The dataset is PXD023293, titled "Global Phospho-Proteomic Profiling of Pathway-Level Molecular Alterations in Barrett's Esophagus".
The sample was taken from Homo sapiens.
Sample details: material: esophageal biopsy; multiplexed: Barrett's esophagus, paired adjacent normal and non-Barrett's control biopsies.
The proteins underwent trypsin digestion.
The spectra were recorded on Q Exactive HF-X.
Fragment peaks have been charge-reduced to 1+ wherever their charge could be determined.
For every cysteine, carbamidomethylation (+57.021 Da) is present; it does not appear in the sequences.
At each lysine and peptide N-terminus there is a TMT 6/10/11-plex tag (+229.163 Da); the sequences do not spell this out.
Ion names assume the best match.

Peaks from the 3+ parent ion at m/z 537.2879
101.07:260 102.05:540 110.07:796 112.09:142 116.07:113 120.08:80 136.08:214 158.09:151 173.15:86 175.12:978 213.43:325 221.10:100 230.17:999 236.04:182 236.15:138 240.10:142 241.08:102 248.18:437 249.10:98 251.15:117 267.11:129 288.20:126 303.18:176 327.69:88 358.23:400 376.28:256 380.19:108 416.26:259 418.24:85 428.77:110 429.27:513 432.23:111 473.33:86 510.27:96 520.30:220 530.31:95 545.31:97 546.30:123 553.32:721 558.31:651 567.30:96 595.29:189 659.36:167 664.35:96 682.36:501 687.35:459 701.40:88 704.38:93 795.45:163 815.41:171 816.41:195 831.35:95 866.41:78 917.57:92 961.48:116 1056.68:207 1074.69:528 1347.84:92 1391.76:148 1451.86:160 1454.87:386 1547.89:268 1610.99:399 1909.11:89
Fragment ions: 175.12: y1, 303.18: y2, 416.26: y3, 553.32: y4, 682.36: y5, 795.45: y6, 358.23: b1, 429.27: b2, 558.31: b3, 687.35: b4, 815.41: b5, 158.09: y1-NH3, 664.35: y5-H2O, 530.31: a3, 659.36: a4, 380.19: internal IEH, 101.07: Imm-Q, 102.05: Imm-E, 110.07: Imm-H, 112.09: Imm-R-NH3, 230.17: tag ion
Peptide candidates:
1. QAEEQIEHLQR (prob. 0.99)
Elemental formula: C65[13C]4H113N20[15N]O23; Calculated mass: 1608.8423 Da; Error: -0.2 ppm; Cleavages seen: 10 of 10; From protein: E3 ubiquitin-protein ligase BRE1B (RNF40, O75150); Residues: 732-742; Protein's organism: Homo sapiens; Neutral mass: 1608.842 Da; Order taken from the database: none